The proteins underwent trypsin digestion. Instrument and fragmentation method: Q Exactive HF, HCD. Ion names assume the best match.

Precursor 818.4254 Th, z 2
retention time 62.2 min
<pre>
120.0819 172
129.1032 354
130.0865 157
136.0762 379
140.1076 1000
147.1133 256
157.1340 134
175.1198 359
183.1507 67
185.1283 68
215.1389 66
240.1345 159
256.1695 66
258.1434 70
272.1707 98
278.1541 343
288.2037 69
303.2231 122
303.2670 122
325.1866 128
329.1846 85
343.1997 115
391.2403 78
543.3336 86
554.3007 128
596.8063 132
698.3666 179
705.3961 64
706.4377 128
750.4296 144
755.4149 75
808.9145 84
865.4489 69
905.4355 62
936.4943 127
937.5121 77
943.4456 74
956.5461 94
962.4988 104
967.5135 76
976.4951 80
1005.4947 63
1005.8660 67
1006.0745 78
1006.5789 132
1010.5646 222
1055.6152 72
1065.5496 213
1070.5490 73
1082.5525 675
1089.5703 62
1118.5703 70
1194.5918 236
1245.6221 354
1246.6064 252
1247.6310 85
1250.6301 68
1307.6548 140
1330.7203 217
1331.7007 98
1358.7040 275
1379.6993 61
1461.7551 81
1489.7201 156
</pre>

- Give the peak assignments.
  175.1198 = y1+; 288.2037 = y2+; 750.4296 = y5+; 865.4489 = y6+; 936.4943 = y7+; 1065.5496 = y8+; 1194.5918 = y9+; 1307.6548 = y10+; 258.1434 = b3+; 329.1846 = b4+; 1070.5490 = b10+; 1461.7551 = b13+; 240.1345 = b3-H2O+; 120.0819 = Imm-F

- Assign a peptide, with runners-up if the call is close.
  VSAALEEADK(prop)MFLR (confidence 0.85); else something else (confidence 0.15)